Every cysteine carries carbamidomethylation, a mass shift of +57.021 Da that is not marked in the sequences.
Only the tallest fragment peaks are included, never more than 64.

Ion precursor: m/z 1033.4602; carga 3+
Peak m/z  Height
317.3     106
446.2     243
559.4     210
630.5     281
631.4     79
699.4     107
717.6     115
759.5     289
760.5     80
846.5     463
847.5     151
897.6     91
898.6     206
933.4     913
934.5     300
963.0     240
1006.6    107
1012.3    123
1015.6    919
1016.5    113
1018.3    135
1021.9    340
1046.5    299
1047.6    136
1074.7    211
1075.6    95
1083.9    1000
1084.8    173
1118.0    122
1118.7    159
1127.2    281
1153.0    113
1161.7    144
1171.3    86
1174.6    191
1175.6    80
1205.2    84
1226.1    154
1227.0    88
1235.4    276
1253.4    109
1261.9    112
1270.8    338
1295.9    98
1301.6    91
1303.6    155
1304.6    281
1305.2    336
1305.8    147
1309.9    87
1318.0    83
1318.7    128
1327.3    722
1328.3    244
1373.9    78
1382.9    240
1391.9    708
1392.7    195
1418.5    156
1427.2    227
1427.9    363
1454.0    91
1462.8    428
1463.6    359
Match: VDEFP[Oxidation]LCGHMVSDEYEQLSSEALEAAR
Confidence in the match: more likely than not
Could also be: VDEFPLCGHM[Oxidation]VSDEYEQLSSEALEAAR [less likely]
Positional isomers that this scan does not fully resolve.
Source protein: Large ribosomal subunit protein uL16 (RPL10, P27635) | Location: 43-69
Fragment annotation (first sequence):
ion	m/z
b_18^2+	1083.9
y_9	933.4
b_23^2+	1327.3
b_24^2+	1391.9
y_8	846.5
b_26^2+	1462.8
b_22^2+	1270.8
y_10	1046.5
y_7	759.5
y_23^2+	1304.6
y_6	630.5
b_19^2+	1127.2
b_21^2+	1235.4
y_4	446.2
b_16^2+	963.0
b_25^2+	1427.2
y_5	559.4
b_15^2+	898.6
y_11	1174.6
y_12	1303.6
b_21-H2O^2+	1226.1
y_8 iso1	847.5
b_20-H2O^2+	1161.7
y_10 iso1	1047.6
b_6	717.6
b_6-H2O	699.4
y_3	317.3
b_11	1301.6
y_11 iso1	1175.6
y_7 iso1	760.5
y_6 iso1	631.4

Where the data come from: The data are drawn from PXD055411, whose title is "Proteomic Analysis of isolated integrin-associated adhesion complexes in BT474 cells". Sampled organism(s): Homo sapiens. Experimental condition: strain: BT474; material: isolated integrin-associated adhesion complexes. The measurements were made on LTQ FT. Fragment m/z values are accurate only to about 0.5.